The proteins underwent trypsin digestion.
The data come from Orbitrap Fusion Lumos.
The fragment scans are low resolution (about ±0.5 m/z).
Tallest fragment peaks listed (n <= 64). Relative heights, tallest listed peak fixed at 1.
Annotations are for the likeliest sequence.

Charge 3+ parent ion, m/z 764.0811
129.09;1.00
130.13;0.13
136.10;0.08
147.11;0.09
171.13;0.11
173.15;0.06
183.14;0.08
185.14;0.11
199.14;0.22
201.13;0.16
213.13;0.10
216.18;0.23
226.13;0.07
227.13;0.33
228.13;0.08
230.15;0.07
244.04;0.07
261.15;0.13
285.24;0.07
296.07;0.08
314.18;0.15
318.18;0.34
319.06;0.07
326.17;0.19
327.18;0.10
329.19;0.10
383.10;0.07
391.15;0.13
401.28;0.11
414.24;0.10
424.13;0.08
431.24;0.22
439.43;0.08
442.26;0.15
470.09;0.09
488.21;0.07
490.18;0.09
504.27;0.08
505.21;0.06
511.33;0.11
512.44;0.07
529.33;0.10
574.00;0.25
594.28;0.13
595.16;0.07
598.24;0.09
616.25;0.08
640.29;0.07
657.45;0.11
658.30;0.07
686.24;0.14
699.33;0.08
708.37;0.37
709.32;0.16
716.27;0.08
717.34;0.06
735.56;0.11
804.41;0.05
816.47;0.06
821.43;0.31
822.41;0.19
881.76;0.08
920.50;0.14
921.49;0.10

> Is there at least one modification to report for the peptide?
Nope.

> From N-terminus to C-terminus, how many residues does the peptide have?
21 amino acid residues.

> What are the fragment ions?
147.11 = y1 +K | 261.15 = y2 +N | 318.18 = y3 +G | 431.24 = y4 +L | 216.18 = y4++ | 594.28 = y5 +Y | 708.37 = y6 +N | 821.43 = y7 +I | 920.50 = y8 +V | 574.00 = y10++ +PE | 881.76 = y16++ | 230.15 = b2 +KT | 329.19 = b3 +V | 442.26 = b4 +L | 529.33 = b5 +S | 657.45 = b6 +K | 735.56 = b14++ | 129.09 = y1-H2O | 244.04 = y2-NH3 | 804.41 = y7-NH3 | 213.13 = b2-NH3 | 511.33 = b5-H2O | 640.29 = b6-NH3 | 136.10 = imm. Y | 709.32 = y6 iso1 | 822.41 = y7 iso1 | 921.49 = y8 iso1

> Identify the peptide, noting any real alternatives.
{"KTVLSKPTDSSPEVINYLGNK": 0.99}

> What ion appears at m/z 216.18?
The peak at m/z 216.18 is assigned to y4++, which represents the last 4 residues (LGNK), charge 2+.

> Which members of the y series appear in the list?
y1, y2, y3, y4, y5, y6, y7, y8, y10 and y16.

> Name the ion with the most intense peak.
m/z 129.09 is identified as y1-H2O, representing the last residue (K), charge 1+ after loss of water.